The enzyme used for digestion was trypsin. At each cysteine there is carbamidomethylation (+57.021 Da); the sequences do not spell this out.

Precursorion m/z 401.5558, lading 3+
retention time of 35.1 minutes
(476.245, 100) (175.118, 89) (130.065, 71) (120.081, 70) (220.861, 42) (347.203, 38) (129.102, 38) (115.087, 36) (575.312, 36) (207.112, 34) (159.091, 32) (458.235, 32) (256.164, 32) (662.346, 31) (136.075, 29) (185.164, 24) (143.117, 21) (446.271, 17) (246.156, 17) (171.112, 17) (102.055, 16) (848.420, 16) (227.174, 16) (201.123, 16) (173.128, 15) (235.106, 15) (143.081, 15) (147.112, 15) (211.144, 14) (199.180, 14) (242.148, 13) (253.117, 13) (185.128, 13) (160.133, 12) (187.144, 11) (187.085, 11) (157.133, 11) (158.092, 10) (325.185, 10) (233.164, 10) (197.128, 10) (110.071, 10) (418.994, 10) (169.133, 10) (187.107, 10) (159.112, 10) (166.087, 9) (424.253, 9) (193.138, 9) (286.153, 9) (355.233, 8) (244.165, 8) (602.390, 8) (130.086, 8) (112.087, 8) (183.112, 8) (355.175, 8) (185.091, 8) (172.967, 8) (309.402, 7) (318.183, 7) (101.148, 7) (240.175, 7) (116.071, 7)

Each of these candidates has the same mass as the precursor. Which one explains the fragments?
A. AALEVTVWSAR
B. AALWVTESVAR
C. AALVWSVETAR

C, that is, AALVWSVETAR.

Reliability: firm, 99%
What each peak is: y1 = 175.118; y2 = 246.156; y3 = 347.203; y4 = 476.245; y5 = 575.312; y6 = 662.346; y7 = 848.420; b2 = 143.081; b3 = 256.164; b4 = 355.233; y1-NH3 = 158.092; y4-H2O = 458.235; a2 = 115.087; Imm-E = 102.055; Imm-R-NH3 = 112.087; Imm-W = 159.091